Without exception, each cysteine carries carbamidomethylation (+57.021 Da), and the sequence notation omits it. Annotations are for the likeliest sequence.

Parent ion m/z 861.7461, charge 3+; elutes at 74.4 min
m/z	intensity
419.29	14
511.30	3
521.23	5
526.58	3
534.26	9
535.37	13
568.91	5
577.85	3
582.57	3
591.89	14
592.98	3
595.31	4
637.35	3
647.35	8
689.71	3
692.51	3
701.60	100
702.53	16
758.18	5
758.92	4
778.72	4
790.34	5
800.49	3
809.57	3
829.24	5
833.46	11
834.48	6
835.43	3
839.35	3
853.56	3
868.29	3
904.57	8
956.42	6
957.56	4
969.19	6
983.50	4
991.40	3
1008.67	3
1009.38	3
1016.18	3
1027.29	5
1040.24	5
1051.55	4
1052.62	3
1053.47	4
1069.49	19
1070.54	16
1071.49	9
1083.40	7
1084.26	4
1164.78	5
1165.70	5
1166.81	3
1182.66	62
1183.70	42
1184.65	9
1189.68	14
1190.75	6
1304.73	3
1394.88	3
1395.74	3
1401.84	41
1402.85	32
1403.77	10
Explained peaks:
419.29  y3
534.26  y4
535.37  b9^2+
591.89  b10^2+
595.31  b5
647.35  y5
701.60  y12^2+
758.18  y13^2+
833.46  y6
834.48  y6 M+1
904.57  y7
956.42  b8
957.56  b8 M+1
969.19  b17^2+
1051.55  b9-18
1052.62  b9-18 M+1
1069.49  b9
1182.66  b10
1183.70  b10 M+1
1189.68  y10
1190.75  y10 M+1
1304.73  y11
1401.84  y12
1402.85  y12 M+1
Peptide call: QIHESDMDLLPDPSTAWIDPFR
How sure: almost certain, 99%
Mods: none | Calculated monoisotopic mass: 2582.2111 Da | Precursor error: +2.1 ppm | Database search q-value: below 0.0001 | Source protein: Glutamine synthetase (H641_07422, U1F9V5) | Protein's organism: Cutibacterium granulosum | Observed mass: 2582.216 Da | Order not shown by the fragments: Q1-S5, D6-D8, P13-T15, P20-R22

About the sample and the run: Sample: Cutibacterium granulosum DSM 20700. Proteolytic enzyme: trypsin. Acquisition: CID on Orbitrap Fusion Lumos. Fragment masses are of low resolution, good to about 0.5 m/z.